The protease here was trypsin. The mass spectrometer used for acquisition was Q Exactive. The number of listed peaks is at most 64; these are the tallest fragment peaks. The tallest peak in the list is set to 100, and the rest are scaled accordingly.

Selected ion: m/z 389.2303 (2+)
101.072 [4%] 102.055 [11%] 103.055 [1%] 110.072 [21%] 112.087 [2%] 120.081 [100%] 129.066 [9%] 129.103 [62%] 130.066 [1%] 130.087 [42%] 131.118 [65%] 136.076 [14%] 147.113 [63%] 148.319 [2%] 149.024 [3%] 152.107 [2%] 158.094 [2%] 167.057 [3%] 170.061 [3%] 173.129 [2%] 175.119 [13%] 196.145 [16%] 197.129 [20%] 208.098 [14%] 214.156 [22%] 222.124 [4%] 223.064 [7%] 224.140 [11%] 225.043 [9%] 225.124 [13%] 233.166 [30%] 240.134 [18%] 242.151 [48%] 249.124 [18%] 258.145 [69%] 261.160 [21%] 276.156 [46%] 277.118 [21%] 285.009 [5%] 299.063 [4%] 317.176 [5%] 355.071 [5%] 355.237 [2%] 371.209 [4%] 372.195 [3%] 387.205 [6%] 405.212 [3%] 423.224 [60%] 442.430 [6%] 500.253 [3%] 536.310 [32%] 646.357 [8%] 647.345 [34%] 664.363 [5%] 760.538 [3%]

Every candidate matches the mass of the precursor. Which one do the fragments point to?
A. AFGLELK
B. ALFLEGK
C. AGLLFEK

Option C: AGLLFEK.

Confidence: fairly high, 95%
Fragment ions:
mz,ion
101.07,a2
102.06,immonium E
120.08,immonium F
129.07,b2
129.10,y1-H2O
130.09,y1-NH3
147.11,y1
214.16,a3
224.14,b3-H2O
233.17,internal LF-CO
242.15,b3
249.12,internal FE-CO
258.15,y2-H2O
261.16,internal LF
276.16,y2
277.12,internal FE
355.24,b4
405.21,y3-H2O
423.22,y3
536.31,y4